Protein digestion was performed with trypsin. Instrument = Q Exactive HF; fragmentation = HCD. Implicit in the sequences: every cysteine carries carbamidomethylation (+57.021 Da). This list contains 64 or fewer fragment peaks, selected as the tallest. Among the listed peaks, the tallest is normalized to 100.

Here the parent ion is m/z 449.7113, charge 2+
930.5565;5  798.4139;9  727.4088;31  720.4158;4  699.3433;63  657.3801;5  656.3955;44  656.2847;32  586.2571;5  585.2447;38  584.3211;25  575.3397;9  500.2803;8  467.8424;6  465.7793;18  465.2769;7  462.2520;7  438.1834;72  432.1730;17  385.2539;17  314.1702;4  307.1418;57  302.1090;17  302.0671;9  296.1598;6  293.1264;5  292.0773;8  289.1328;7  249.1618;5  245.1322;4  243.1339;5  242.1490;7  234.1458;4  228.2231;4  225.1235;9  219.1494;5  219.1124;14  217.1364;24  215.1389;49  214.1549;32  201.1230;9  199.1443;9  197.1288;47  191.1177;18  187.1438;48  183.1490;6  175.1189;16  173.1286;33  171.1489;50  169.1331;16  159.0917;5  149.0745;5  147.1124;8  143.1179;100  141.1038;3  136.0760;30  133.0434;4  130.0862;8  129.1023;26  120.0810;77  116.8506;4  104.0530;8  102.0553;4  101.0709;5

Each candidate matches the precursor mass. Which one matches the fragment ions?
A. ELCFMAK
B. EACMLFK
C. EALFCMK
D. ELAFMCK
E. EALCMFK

D.

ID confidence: confident, 99%
Peak assignments: imm F 120.0810 | y3 438.1834 | y2 307.1418 | a2 215.1389 | y4 585.2447 | y5 656.2847 | y1-18 129.1023 | b2-18 225.1235 | y1 147.1124 | y1-17 130.0862 | imm M 104.0530 | y2-18 289.1328 | b3-18 296.1598 | y4^2 293.1264 | b2 243.1339 | a1 102.0553 | imm C(cam) 133.0434 | b3 314.1702